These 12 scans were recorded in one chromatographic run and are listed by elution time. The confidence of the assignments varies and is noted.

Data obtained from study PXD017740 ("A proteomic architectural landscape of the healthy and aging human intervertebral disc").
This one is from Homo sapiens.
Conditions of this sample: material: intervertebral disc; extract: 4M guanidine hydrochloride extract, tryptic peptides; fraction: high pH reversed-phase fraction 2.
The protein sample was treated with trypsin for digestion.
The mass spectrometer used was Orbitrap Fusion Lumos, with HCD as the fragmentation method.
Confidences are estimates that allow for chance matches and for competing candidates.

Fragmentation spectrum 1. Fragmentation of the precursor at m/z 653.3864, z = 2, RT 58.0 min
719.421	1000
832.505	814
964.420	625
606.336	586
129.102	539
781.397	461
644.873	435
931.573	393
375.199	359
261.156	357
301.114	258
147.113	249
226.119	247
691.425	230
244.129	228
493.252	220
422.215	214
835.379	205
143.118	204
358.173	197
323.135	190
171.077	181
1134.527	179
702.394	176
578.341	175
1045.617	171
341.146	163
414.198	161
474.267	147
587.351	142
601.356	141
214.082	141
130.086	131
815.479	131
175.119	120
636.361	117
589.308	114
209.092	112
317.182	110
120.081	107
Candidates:
* NLH[+57.0215]ALILVNNK (prob. 70%)
Assignments: 147.113 -> y1, 261.156 -> y2, 375.199 -> y3, 474.267 -> y4, 587.351 -> y5, 422.215 -> b3, 493.252 -> b4, 606.336 -> b5, 719.421 -> b6, 832.505 -> b7, 931.573 -> b8, 1045.617 -> b9, 129.102 -> y1-H2O, 130.086 -> y1-NH3, 244.129 -> y2-NH3, 358.173 -> y3-NH3, 589.308 -> b5-NH3, 702.394 -> b6-NH3, 815.479 -> b7-NH3, 578.341 -> a5, 691.425 -> a6, 644.873 -> prec-NH3++

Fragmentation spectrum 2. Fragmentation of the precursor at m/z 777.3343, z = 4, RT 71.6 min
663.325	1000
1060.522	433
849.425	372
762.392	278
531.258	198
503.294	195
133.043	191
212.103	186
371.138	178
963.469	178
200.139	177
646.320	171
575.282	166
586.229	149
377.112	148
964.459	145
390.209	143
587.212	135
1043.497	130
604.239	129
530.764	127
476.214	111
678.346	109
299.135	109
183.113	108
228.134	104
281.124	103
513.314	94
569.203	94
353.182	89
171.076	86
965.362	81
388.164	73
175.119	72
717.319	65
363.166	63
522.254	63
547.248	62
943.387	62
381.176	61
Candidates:
* QVC[+57.0215]TDINEC[+57.0215]ETGQHN[+0.9840]C[+57.0215]VPNSVC[+57.0215]INTR (prob. 30%)
* QVC[+57.0215]TDIN[+0.9840]EC[+57.0215]ETGQHNC[+57.0215]VPNSVC[+57.0215]INTR (prob. 20%)
* QVC[+57.0215]TDINEC[+57.0215]ETGQHNC[+57.0215]VPNSVC[+57.0215]INTR as its M+1 isotope (prob. 20%)
* QVC[+57.0215]TDINEC[+57.0215]ETGQ[+0.9840]HNC[+57.0215]VPNSVC[+57.0215]INTR (prob. 15%)
Assignments (top candidate): 175.119 -> y1, 390.209 -> y3, 503.294 -> y4, 663.325 -> y5, 762.392 -> y6, 849.425 -> y7, 963.469 -> y8, 1060.522 -> y9, 530.764 -> y9++, 228.134 -> b2, 388.164 -> b3, 604.239 -> b5, 717.319 -> b6, 1043.497 -> y9-NH3, 522.254 -> y9-NH3++, 371.138 -> b3-NH3, 586.229 -> b5-H2O, 587.212 -> b5-NH3, 943.387 -> b8-NH3, 965.362 -> b16-H2O++, 200.139 -> a2, 212.103 -> internal PN, 281.124 -> internal PNS-H2O, 299.135 -> internal PNS, 377.112 -> internal C[+57.0215]TD, 133.043 -> imm C(cam)

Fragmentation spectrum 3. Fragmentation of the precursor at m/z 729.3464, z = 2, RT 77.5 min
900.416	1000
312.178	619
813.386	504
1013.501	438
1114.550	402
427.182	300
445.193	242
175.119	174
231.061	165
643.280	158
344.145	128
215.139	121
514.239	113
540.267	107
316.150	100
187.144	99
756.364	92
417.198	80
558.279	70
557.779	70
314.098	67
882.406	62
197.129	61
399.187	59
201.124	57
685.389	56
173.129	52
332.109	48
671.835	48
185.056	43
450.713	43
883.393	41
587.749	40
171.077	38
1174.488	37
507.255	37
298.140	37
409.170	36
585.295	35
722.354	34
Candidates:
* N[+0.9840]DITLSGLESDHR (prob. 99%)
Modifications: deamidation on N1; Elemental formula: C59H96N18O25; Theoretical neutral mass: 1456.6794 Da; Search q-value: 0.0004
Assignments: 175.119 -> y1, 312.178 -> y2, 514.239 -> y4, 643.280 -> y5, 756.364 -> y6, 813.386 -> y7, 900.416 -> y8, 450.713 -> y8++, 1013.501 -> y9, 507.255 -> y9++, 1114.550 -> y10, 557.779 -> y10++, 671.835 -> y12++, 231.061 -> b2, 344.145 -> b3, 445.193 -> b4, 558.279 -> b5, 882.406 -> y8-H2O, 883.393 -> y8-NH3, 427.182 -> b4-H2O, 540.267 -> b5-H2O, 316.150 -> a3, 417.198 -> a4, 173.129 -> internal LS-CO, 187.144 -> internal IT-CO, 197.129 -> internal IT-H2O, 201.124 -> internal LS, 215.139 -> internal IT, 314.098 -> internal ESD-H2O, 332.109 -> internal ESD

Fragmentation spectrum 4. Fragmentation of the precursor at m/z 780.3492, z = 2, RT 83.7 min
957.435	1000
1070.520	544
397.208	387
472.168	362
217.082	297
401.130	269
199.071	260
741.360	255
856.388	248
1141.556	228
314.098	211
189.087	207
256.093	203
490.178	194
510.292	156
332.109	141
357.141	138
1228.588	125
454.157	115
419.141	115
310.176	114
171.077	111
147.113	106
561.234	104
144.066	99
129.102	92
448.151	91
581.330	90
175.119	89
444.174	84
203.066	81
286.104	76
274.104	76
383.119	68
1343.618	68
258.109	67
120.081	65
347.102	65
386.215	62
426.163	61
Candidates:
* DTDSAITN[+0.9840]C[+57.0215]ALSYK (prob. 99%)
Modifications: deamidation on N8 and carbamidomethylation on C9; Elemental formula: C64H102N16O27S; Theoretical neutral mass: 1558.6821 Da; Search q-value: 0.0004
Assignments: 147.113 -> y1, 310.176 -> y2, 397.208 -> y3, 510.292 -> y4, 581.330 -> y5, 741.360 -> y6, 856.388 -> y7, 957.435 -> y8, 1070.520 -> y9, 1141.556 -> y10, 1228.588 -> y11, 1343.618 -> y12, 217.082 -> b2, 332.109 -> b3, 419.141 -> b4, 490.178 -> b5, 129.102 -> y1-H2O, 199.071 -> b2-H2O, 314.098 -> b3-H2O, 401.130 -> b4-H2O, 472.168 -> b5-H2O, 189.087 -> a2, 203.066 -> internal DS, 256.093 -> internal DSA-H2O, 274.104 -> internal DSA, 347.102 -> internal N[+0.9840]C[+57.0215]A, 448.151 -> internal TN[+0.9840]C[+57.0215]A

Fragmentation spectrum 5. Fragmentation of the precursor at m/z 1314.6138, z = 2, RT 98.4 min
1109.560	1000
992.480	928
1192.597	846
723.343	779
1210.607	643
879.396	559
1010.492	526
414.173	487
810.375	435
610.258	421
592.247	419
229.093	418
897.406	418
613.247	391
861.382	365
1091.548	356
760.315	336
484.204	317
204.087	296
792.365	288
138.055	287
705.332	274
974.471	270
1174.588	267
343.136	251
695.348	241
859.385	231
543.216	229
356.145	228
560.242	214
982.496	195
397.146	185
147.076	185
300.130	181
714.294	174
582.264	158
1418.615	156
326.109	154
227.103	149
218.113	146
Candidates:
* EQQSHLSSIVTPEEQEFVNNNAQ (prob. 90%)
Modifications: none; Elemental formula: C110H170N32O43; Theoretical neutral mass: 2627.2100 Da; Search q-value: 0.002
Assignments: 147.076 -> y1, 218.113 -> y2, 560.242 -> y5, 1418.615 -> y12, 610.258 -> b5, 723.343 -> b6, 810.375 -> b7, 897.406 -> b8, 1010.492 -> b9, 1109.560 -> b10, 1210.607 -> b11, 543.216 -> y5-NH3, 592.247 -> b5-H2O, 705.332 -> b6-H2O, 792.365 -> b7-H2O, 879.396 -> b8-H2O, 992.480 -> b9-H2O, 1091.548 -> b10-H2O, 1192.597 -> b11-H2O, 582.264 -> a5, 695.348 -> a6, 982.496 -> a9, 227.103 -> internal PE, 229.093 -> internal NN, 300.130 -> internal NNA, 343.136 -> internal NNN, 356.145 -> internal PEE, 414.173 -> internal NNNA, 484.204 -> internal PEEQ, 613.247 -> internal PEEQE, 760.315 -> internal PEEQEF

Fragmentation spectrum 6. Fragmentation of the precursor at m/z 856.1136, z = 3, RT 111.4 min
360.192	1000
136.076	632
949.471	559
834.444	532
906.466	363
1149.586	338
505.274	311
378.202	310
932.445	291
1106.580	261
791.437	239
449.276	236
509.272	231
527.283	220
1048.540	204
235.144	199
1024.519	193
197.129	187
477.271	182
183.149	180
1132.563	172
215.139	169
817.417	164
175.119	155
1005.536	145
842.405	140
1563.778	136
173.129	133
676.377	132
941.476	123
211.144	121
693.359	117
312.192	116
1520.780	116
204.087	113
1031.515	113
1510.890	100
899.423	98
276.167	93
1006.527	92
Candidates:
* ITYVPITGGTPSMVTVDGTK[+43.0058]TQTR (prob. 90%)
Modifications: carbamylation on K20; Elemental formula: C110H184N30O38S; Theoretical neutral mass: 2565.3109 Da; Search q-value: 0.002
Assignments: 175.119 -> y1, 276.167 -> y2, 505.274 -> y4, 676.377 -> y5, 834.444 -> y7, 949.471 -> y8, 1048.540 -> y9, 1149.586 -> y10, 1563.778 -> y14, 215.139 -> b2, 378.202 -> b3, 477.271 -> b4, 817.417 -> y7-NH3, 932.445 -> y8-NH3, 1132.563 -> y10-NH3, 197.129 -> b2-H2O, 360.192 -> b3-H2O, 449.276 -> a4, 183.149 -> internal PI-CO, 211.144 -> internal PI, 312.192 -> internal PIT, 527.283 -> internal PITGGT, 136.076 -> imm Y

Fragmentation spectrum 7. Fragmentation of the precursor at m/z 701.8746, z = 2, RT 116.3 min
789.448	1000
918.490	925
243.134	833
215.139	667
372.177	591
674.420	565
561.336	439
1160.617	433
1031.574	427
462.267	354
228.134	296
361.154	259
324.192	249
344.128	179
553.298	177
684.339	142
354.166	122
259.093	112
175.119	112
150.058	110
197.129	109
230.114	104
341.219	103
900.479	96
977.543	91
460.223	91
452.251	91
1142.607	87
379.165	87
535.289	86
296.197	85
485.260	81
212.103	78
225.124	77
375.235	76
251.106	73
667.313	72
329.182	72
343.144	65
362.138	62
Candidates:
* LEELEN[+0.9840]LVSSLR (prob. 99%)
Modifications: deamidation on N6; Elemental formula: C60H103N15O23; Theoretical neutral mass: 1401.7351 Da; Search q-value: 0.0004
Assignments: 175.119 -> y1, 375.235 -> y3, 462.267 -> y4, 561.336 -> y5, 674.420 -> y6, 789.448 -> y7, 918.490 -> y8, 1031.574 -> y9, 1160.617 -> y10, 243.134 -> b2, 372.177 -> b3, 485.260 -> b4, 900.479 -> y8-H2O, 1142.607 -> y10-H2O, 225.124 -> b2-H2O, 354.166 -> b3-H2O, 215.139 -> a2, 259.093 -> internal EE

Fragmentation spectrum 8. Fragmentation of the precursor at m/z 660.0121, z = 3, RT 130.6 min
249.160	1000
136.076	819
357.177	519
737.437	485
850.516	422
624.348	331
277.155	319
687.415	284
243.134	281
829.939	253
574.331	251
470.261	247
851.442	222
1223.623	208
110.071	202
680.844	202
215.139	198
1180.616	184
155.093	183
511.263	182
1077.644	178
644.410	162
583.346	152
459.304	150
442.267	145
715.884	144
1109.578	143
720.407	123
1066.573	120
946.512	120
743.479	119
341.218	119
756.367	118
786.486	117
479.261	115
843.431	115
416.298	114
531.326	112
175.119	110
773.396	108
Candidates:
* LYLDIHNYC[+57.0215]VLDK[+43.0058]LR (prob. 75%)
Assignments: 175.119 -> y1, 459.304 -> y3, 574.331 -> y4, 687.415 -> y5, 786.486 -> y6, 946.512 -> y7, 1109.578 -> y8, 1223.623 -> y9, 680.844 -> y10++, 851.442 -> y13++, 277.155 -> b2, 249.160 -> a2, 479.261 -> internal LDIH, 110.071 -> imm H, 136.076 -> imm Y

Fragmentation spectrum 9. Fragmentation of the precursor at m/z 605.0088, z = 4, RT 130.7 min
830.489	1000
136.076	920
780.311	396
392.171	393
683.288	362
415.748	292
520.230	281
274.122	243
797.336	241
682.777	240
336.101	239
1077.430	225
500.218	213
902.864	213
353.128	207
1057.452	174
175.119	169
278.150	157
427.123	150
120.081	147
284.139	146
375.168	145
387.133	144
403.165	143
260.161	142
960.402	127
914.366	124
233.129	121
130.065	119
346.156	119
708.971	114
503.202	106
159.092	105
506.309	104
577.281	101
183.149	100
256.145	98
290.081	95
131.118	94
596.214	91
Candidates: no confident match

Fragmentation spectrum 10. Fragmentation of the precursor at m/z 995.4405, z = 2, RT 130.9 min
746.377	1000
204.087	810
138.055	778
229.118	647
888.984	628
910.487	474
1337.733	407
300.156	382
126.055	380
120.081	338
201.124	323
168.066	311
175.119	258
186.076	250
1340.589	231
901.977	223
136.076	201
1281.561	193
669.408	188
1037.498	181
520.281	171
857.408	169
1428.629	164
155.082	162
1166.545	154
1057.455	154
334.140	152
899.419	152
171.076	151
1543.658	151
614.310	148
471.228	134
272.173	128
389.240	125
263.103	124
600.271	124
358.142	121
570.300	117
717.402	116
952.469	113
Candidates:
* VEAFDFDEYQPEMLEK (prob. 99%)
Modifications: none; Elemental formula: C90H128N18O31S; Theoretical neutral mass: 1988.8714 Da; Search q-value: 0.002
Assignments: 389.240 -> y3, 520.281 -> y4, 746.377 -> y6, 1037.498 -> y8, 1166.545 -> y9, 1281.561 -> y10, 1428.629 -> y11, 1543.658 -> y12, 229.118 -> b2, 300.156 -> b3, 857.408 -> y7-NH3, 201.124 -> a2, 334.140 -> internal AFD, 358.142 -> internal PEM, 471.228 -> internal PEML, 600.271 -> internal PEMLE, 120.081 -> imm F, 136.076 -> imm Y

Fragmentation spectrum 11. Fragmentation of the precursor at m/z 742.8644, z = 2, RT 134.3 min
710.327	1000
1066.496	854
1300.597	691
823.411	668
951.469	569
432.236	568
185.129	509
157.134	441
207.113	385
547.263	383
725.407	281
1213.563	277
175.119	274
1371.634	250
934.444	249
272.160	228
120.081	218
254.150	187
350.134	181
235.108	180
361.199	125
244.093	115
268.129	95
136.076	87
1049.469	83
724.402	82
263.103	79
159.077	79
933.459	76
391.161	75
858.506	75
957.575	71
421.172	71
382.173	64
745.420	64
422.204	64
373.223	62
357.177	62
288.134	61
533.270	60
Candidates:
* IASFDQLYDAWR (prob. 99%)
Modifications: none; Elemental formula: C69H97N17O20; Theoretical neutral mass: 1483.7096 Da; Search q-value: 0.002
Assignments: 175.119 -> y1, 361.199 -> y2, 432.236 -> y3, 547.263 -> y4, 710.327 -> y5, 823.411 -> y6, 951.469 -> y7, 1066.496 -> y8, 1213.563 -> y9, 1300.597 -> y10, 1371.634 -> y11, 185.129 -> b2, 272.160 -> b3, 933.459 -> y7-H2O, 934.444 -> y7-NH3, 1049.469 -> y8-NH3, 254.150 -> b3-H2O, 157.134 -> a2, 159.077 -> internal AS, 207.113 -> internal SF-CO, 235.108 -> internal SF, 244.093 -> internal DQ, 263.103 -> internal FD, 350.134 -> internal SFD, 357.177 -> internal DQL, 391.161 -> internal FDQ, 421.172 -> internal ASFD, 120.081 -> imm F, 136.076 -> imm Y

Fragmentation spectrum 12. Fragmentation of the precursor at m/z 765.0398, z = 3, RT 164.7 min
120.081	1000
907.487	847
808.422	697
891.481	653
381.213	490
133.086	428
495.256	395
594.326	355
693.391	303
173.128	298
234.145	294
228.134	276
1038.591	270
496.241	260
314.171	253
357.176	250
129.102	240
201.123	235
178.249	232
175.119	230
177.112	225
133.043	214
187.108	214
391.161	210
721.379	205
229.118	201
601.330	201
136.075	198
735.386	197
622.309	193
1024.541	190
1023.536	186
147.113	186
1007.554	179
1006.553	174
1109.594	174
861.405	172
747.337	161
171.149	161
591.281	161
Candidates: unassigned